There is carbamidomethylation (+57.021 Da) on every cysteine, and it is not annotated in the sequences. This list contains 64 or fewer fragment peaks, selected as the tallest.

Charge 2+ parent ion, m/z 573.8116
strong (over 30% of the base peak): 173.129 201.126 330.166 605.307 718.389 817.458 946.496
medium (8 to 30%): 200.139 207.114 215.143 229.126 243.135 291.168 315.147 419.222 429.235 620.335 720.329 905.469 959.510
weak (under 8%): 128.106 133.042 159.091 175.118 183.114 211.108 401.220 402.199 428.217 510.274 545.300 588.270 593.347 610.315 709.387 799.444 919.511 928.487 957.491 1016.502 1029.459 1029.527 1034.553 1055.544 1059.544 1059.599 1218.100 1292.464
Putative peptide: SLEVIWQGSK (0.99)
Modified residues: none | Formula: C52H83N13O16 | From protein: Alpha-mannosidase (LOC101507480, A0A1S3E0A5) | Species: Cicer arietinum | Precursor neutral mass: 1145.609 Da | Residues the ladder does not order: G8-K10
Annotated peaks:
  291.17 y3 +GSK
  419.22 y4 +Q
  605.31 y5 +W
  718.39 y6 +I
  817.46 y7 +V
  946.50 y8 +E
  1059.60 y9 +L
  201.13 b2 +SL
  330.17 b3 +E
  429.24 b4 +V
  401.22 y4-18
  402.20 y4-17
  588.27 y5-17
  799.44 y7-18
  928.49 y8-18
  183.11 b2-18
  173.13 a2
  243.14 int. LE
  315.15 int. WQ
  159.09 W immonium

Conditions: The biological source of the sample is Cicer arietinum. Protease for the digest: trypsin. The instrument in this experiment was TripleTOF 6600.